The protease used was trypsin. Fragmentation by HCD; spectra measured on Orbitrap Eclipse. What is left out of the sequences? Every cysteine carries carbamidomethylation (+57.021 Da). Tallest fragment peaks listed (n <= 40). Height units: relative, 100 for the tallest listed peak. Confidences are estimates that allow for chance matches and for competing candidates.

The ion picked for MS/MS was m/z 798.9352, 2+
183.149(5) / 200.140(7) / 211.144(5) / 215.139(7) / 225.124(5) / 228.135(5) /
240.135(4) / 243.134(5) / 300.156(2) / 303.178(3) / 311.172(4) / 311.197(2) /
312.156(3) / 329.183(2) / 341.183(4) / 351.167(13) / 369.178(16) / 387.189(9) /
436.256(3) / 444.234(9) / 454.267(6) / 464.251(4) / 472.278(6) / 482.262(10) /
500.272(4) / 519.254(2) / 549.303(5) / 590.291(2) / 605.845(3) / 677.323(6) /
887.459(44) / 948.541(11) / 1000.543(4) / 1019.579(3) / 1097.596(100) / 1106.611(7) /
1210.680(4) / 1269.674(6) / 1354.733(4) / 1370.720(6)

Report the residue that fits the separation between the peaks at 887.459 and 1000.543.
Between the peaks lies a gap of 113.084, matching leucine or isoleucine (L/I), for which the residue mass is 113.084.

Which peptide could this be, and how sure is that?
ELGSLPLPLSASEQR
Estimated confidence: 99%

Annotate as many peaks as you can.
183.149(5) [int LP-CO] / 200.140(7) [unassigned] / 211.144(5) [int LP] / 215.139(7) [a2] / 225.124(5) [b2-H2O] / 228.135(5) [unassigned] /
240.135(4) [unassigned] / 243.134(5) [b2] / 300.156(2) [b3] / 303.178(3) [y2] / 311.172(4) [unassigned] / 311.197(2) [unassigned] /
312.156(3) [unassigned] / 329.183(2) [unassigned] / 341.183(4) [unassigned] / 351.167(13) [unassigned] / 369.178(16) [b4-H2O] / 387.189(9) [b4] /
436.256(3) [unassigned] / 444.234(9) [y8++] / 454.267(6) [unassigned] / 464.251(4) [unassigned] / 472.278(6) [a5] / 482.262(10) [b5-H2O] /
500.272(4) [b5] / 519.254(2) [y4] / 549.303(5) [y10++] / 590.291(2) [y5] / 605.845(3) [y11++] / 677.323(6) [y6] /
887.459(44) [y8] / 948.541(11) [unassigned] / 1000.543(4) [y9] / 1019.579(3) [unassigned] / 1097.596(100) [y10] / 1106.611(7) [unassigned] /
1210.680(4) [y11] / 1269.674(6) [unassigned] / 1354.733(4) [y13] / 1370.720(6) [unassigned]

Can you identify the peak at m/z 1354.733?
That's y13 at m/z 1354.733, in other words the last 13 residues (GSLPLPLSASEQR), charge 1+.

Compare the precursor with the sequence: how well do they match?
theoretical_mz=798.9332; error=+2.5 ppm.